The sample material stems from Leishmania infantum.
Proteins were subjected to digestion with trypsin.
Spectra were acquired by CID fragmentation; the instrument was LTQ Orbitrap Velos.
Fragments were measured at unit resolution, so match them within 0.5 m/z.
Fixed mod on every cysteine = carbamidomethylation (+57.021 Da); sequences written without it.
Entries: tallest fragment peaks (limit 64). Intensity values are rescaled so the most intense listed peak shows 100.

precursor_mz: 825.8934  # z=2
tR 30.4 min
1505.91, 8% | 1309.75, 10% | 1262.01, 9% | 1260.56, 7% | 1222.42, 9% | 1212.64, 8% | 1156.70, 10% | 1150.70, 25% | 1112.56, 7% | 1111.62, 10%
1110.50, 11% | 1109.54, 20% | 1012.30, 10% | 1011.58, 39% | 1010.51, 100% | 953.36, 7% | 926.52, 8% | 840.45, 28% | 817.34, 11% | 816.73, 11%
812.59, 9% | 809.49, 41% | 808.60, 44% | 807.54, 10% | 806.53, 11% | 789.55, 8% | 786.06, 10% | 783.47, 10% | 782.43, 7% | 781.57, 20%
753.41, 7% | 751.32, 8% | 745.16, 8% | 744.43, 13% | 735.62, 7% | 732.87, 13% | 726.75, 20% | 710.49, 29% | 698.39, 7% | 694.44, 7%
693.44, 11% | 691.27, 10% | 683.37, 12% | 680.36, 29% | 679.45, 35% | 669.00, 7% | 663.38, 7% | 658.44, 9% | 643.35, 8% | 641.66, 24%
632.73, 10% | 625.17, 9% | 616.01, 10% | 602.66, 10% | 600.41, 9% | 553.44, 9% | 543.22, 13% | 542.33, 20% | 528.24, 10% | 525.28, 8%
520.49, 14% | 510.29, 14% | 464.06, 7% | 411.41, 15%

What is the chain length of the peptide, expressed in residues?
Length: 14 residues.

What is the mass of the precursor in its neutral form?
Using (m/z − 1.00728) × 2, the mass is 1649.772 Da.

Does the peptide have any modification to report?
No modifications to list.

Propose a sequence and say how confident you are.
LSDLLVGLCCEDEK, confident

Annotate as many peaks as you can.
411.41 b4-H2O+
520.49 y4+
542.33 b5+
641.66 b6+
663.38 y5-NH3+
698.39 b7+
840.45 y6+
953.36 y7+
1010.51 y8+
1011.58 y8+ 13C
1109.54 y9+
1110.50 y9+ 13C
1222.42 y10+
1260.56 b11+

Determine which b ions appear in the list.
b5, b6, b7 and b11.

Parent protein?
Hypothetical_protein_-_conserved (LINF_140020700, A0A6L0WVU1), residues 290 to 303.

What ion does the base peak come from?
It is y8+ at m/z 1010.51: the last 8 residues (GLCCEDEK), charge 1+.

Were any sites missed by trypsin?
Zero.